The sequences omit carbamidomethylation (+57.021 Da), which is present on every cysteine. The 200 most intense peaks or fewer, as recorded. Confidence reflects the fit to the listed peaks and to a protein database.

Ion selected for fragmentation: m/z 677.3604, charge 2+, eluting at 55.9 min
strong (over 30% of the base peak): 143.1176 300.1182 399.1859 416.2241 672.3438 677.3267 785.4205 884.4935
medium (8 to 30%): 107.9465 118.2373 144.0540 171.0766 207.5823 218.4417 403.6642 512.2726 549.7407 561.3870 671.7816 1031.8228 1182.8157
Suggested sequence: GIP(+15.99)GEVLGAQP(+15.99)GAR
How sure: 0.35
Also possible: other (0.65)
Assigned peaks:
- a(2), 143.12
- int P(+15.99)G, 171.08
- int P(+15.99)GE, 300.12
- int P(+15.99)GEV, 399.19
- y(4), 416.22
- int P(+15.99)GEVL, 512.27
- y(7), 672.34
- y(8), 785.42
- y(9), 884.49

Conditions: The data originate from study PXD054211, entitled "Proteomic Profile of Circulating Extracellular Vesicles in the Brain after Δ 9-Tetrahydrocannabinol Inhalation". Sample species: Rattus norvegicus. Sample details: strain: Wistar; material: cerebrospinal fluid extracellular vesicles; extract: size-exclusion EV isolation, RIPA lysis, tryptic digest. The digest was prepared with trypsin. Which instrument? Q Exactive HF-X.